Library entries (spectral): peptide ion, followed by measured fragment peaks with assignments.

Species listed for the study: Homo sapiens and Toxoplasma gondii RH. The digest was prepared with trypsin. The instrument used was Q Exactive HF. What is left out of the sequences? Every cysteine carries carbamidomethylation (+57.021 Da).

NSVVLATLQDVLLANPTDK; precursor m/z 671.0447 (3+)
110.072 4
120.081 8
136.076 3
147.113 2 y1+
175.120 4
183.146 2
199.181 4 internal-LL-CO
201.125 2
202.082 3 b2+
211.327 2
212.103 2 internal-NP
213.160 2 internal-VL
227.176 3 internal-LL
228.135 1
233.165 1
242.150 4 internal-LQ
244.092 4 internal-QD
251.152 2
262.141 4 y2+
268.166 4
283.140 8 b3-H2O+
296.123 2 internal-PTD-H2O
299.172 2 internal-LAN
301.151 19 b3+
314.134 4 internal-PTD
357.175 4 internal-LQD
359.115 2
381.250 3
387.110 4
400.220 7 b4+
401.289 4
414.236 3 internal-ATLQ
442.230 8 y4-H2O+
458.225 9 internal-TLQD
460.241 58 y4+
479.268 4
496.284 4
513.303 8 b5+
529.265 5
557.260 9 y5-NH3+
566.324 7
574.285 28 y5+
584.344 6 b6+
596.334 6
600.389 6
610.330 6
624.332 6
642.348 7
645.323 71 y6+
652.164 10
654.190 5
657.407 9
667.381 11 b7-H2O+
685.392 10 b7+
701.431 22
758.405 76 y7+
763.447 11
780.459 14 b8-H2O+
814.511 50
871.486 100 y8+
883.564 33
927.597 54
970.553 19 y9+
1085.584 30 y10+
Probability: 0.99

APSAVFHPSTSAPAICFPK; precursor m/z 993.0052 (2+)
244.166 8 y2+
256.130 2 b3+
285.136 2 internal-FH
296.125 2
314.135 3
325.188 2
327.168 2 b4+
355.199 2 internal-PSAV
372.186 2
391.234 3 y3+
398.242 3 a5+
410.166 4
426.237 4 b5+
428.179 3
438.270 2
442.220 2
444.207 3 internal-PSTSA
482.223 2
503.286 5
507.185 4
519.296 2
527.245 8
551.264 9 y4+
567.323 2
573.306 5 b6+
612.301 3
625.804 2 b13++
639.328 4 internal-PSAVFH
659.301 2
661.325 3 b14++
664.348 6 y5+
682.367 15 a7+
698.358 2
710.366 21 b7+
725.386 2
732.359 9
752.398 2
781.358 2
810.436 5
827.465 25
832.444 25 y7+
867.396 3
876.470 5
896.417 3
898.502 6
904.458 4
975.472 3
1004.501 4
1014.458 4
1032.487 9
1082.537 6 b11+
1091.554 4 y10+
1098.485 17
1102.601 5
1135.558 8 b12-H2O+
1153.562 36 b12+
1159.611 13
1168.493 12
1178.587 10 y11+
1275.647 100 y12+
1321.651 19 b14+
1397.667 14
1434.720 8 b15+
1460.717 25
Probability: 0.99

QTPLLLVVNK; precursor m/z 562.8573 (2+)
110.072 3
120.081 8
129.103 8 y1-H2O+
136.076 4
140.071 9
147.113 4 y1+
175.119 6
183.150 11 internal-PL-CO
184.109 11
185.093 10
201.123 4
202.119 6 a2+
211.145 10 internal-PL
212.103 8 b2-H2O+
226.119 4
227.176 4 internal-LL
230.114 5 b2+
233.165 3
244.130 4 y2-NH3+
261.157 17 y2+
292.129 4
310.140 8 b3-NH3+
324.229 26 internal-PLL
326.245 4 internal-LLV
360.225 22 y3+
366.179 4
395.229 5
409.318 9
422.238 3 b4-H2O+
423.225 10 b4-NH3+
423.296 3
427.195 3
437.313 36 internal-PLLL
444.218 4
448.212 4
448.302 9 y8++
459.294 25 y4+
488.250 3
508.385 9
526.859 3
536.385 31 internal-PLLLV
543.286 6
572.378 37 y5+
597.328 3
611.288 5
635.448 10 internal-PLLLVV
648.410 22 b6-H2O+
654.316 4
685.462 49 y6+
699.312 5
711.344 3
713.394 20
722.347 4
737.387 10
747.483 16 b7-H2O+
758.357 8
779.367 22
798.545 36 y7+
826.481 11
831.406 6
836.461 19
862.324 7
867.483 5
895.599 100 y8+
Probability: 0.99

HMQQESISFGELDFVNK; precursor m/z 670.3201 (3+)
110.072 14 H immonium
120.081 22 F immonium
129.103 25 y1-H2O+
136.076 16
147.113 10 y1+
175.119 25
242.151 11
243.133 11
261.157 10 y2+
314.172 12
385.211 11
482.313 30
525.229 15 b4+
545.266 11
595.288 26
620.785 18
622.319 23 y5+
630.343 50
638.292 86
650.352 15
654.263 13 b5+
674.349 18
681.334 34
700.350 10
708.372 37
723.291 27 b6-H2O+
731.405 13
735.387 26
738.343 22
741.295 32 b6+
751.373 78
759.404 63
785.933 11
787.438 28
805.368 24
809.418 78
823.416 16
825.423 22
831.467 17
836.377 30 b7-H2O+
841.428 14
845.352 17
850.439 23
854.382 26 b7+
856.503 18
858.472 72
864.455 78 y7+
867.413 74
885.421 53
906.991 43
921.464 84 y8+
923.403 33 b8-H2O+
930.439 19
932.539 22
942.429 22
957.550 38
966.472 64
986.533 68
993.501 55
996.536 30
1001.518 21
1064.533 49
1115.610 28
1315.683 100
Probability: 0.99

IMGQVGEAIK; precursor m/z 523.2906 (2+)
136.076 1
169.134 8
175.119 2
186.088 1 internal-GQ
217.138 10 a2+
245.133 1 b2+
258.109 2 internal-GEA
284.140 1 b3-H2O+
303.179 1
331.234 3 y3+
357.177 2 internal-VGEA
416.299 2
438.241 1
472.728 2
515.240 2
517.300 13 y5+
520.263 6
525.233 1
531.329 2
542.260 6
550.301 2
562.252 2
599.295 1
601.329 5
605.358 2
610.318 1
616.369 14 y6+
627.345 2
633.350 8
637.322 3
655.344 2
661.315 8
669.325 1
673.296 1
676.326 2
686.350 2
694.388 6
703.372 2
718.427 3
727.398 3 y7-NH3+
736.396 2
744.425 3 y7+
762.370 2
784.412 7
786.452 3
801.449 100 y8+
813.423 4
823.427 12
831.439 5
847.393 10
863.413 3
904.491 7
932.488 50 y9+
944.466 5
947.481 6
Probability: 0.99